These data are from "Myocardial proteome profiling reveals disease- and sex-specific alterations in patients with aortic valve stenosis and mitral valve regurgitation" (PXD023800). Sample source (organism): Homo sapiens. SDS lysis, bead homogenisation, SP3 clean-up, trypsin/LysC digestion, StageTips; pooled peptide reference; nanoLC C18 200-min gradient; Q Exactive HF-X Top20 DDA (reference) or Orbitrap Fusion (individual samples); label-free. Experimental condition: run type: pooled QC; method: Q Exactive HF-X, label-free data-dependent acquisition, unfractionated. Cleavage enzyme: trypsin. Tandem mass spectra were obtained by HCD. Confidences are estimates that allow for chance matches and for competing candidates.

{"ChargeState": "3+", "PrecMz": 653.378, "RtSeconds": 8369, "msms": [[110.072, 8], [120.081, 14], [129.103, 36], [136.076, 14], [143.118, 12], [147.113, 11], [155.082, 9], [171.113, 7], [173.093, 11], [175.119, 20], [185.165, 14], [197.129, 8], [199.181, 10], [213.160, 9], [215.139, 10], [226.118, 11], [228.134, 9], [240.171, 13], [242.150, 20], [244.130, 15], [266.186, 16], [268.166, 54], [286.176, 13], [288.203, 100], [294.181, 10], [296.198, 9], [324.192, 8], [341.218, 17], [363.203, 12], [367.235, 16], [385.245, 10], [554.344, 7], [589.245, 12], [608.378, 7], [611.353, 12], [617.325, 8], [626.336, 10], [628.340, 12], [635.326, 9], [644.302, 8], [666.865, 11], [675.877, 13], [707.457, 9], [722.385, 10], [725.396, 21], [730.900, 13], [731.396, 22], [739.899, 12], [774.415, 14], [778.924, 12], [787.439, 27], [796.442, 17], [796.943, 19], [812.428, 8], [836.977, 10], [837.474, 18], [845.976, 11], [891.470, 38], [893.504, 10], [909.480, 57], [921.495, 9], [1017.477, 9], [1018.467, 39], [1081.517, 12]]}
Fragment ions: no assignments
Proposed sequence: unknown
Measured neutral mass: 1957.112 Da